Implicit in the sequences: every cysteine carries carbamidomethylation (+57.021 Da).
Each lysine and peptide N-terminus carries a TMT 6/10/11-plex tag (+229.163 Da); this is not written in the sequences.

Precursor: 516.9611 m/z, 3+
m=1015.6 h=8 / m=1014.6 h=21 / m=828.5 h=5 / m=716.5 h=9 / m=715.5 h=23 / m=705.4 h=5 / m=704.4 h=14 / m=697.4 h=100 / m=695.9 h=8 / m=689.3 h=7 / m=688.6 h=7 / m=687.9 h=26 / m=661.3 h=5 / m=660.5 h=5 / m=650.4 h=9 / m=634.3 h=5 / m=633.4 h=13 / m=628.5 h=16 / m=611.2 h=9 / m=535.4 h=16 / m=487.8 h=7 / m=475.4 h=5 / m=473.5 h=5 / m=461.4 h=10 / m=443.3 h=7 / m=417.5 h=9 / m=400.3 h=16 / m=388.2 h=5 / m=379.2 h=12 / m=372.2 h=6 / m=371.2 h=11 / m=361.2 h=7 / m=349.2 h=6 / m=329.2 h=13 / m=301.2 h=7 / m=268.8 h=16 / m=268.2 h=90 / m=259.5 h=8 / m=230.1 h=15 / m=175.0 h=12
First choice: VADISLADFGRR - very high
Chemical formula: C65[13C]4H114N19[15N]O20; Calculated monoisotopic mass: 1547.8623 Da; Error: -0.5 ppm; Intensity explained: 76%; Cleavages seen: 9 of 11
Peak identities: y4++ 268.2, a1+ 301.2, b1+ 329.2, y6++ 361.2, y3-NH3+ 371.2, y3+ 388.2, b2+ 400.3, y8++ 461.4, y4+ 535.4, y11++ 611.2, b4+ 628.5, y5-NH3+ 633.4, y5-NH3+ isotope 634.3, y5+ 650.4, b11++ 687.9, b5-H2O+ 697.4, y6-NH3+ 704.4, y6-NH3+ isotope 705.4, b5+ 715.5, b5+ isotope 716.5, b6+ 828.5, b8+ 1014.6, b8+ isotope 1015.6

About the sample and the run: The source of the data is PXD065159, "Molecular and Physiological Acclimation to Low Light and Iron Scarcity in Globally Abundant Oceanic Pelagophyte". Organism of origin: Pelagomonas calceolata. The study examines how the marine pelagophyte Pelagomonas calceolata acclimates to combined iron and light limitation. Cultures grown at high or low light and iron replete, deplete, or iron-resupplied were sampled at day and night for TMT-labelled proteomics, pooled into five TMT 10-plex sets with internal reference channels and fractionated by high-pH chromatography. Recorded for this sample: strain: CCMP1756; material: cells; medium: Aquil synthetic seawater; mixed conditions: iron replete, deplete and resupply at high and low light, day and night, plus pooled reference; fraction: 4. Proteins were digested with trypsin. The instrument was LTQ Orbitrap Velos, and the fragmentation method was CID. Low-resolution MS/MS; allow 0.5 m/z on fragment masses.